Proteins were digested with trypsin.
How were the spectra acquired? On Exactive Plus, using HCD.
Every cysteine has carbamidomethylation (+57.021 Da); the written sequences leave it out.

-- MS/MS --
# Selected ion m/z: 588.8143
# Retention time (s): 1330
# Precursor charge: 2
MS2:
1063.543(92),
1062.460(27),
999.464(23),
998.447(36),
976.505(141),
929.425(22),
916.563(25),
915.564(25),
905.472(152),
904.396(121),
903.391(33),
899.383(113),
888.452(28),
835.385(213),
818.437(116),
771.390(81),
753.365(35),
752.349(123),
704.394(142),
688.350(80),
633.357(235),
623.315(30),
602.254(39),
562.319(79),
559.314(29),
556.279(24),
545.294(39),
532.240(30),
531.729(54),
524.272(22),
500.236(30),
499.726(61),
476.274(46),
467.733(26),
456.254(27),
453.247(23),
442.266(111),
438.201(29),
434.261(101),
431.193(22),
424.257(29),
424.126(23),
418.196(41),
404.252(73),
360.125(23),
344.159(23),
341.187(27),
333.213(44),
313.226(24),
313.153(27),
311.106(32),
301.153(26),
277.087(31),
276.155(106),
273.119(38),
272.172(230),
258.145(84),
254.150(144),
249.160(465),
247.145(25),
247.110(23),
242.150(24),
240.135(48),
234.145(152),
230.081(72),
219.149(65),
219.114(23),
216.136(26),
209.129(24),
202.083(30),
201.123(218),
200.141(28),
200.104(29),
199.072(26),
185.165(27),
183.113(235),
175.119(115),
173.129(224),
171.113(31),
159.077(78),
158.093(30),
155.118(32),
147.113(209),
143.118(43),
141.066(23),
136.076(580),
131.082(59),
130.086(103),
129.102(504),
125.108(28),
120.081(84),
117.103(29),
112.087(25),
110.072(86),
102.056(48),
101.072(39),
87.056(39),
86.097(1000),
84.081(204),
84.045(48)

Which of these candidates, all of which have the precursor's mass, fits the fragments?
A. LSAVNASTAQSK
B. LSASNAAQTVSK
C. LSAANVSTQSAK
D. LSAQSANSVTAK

Result: B, LSASNAAQTVSK. In terms of matched b and y ions, the counts are 7 for A, 12 for B, 6 for C and 6 for D.

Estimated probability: 0.99
Assigned peaks:
86.097,imm(L/I)
129.102,y1-H2O
633.357,y6
183.113,b2-H2O
173.129,a2
201.123,b2
147.113,y1
84.081,imm(K-NH3)
234.145,y2
905.472,y9
254.150,b3-H2O
704.394,y7
976.505,y10
818.437,y8
130.086,y1-NH3
434.261,y4
1063.543,y11
562.319,y5
84.045,imm(Q-NH3)
333.213,y3
101.072,imm(Q)
87.056,imm(N)
545.294,y5-NH3
273.119,ASN internal
301.153,AQT internal
216.136,y2-H2O
344.159,ASNA internal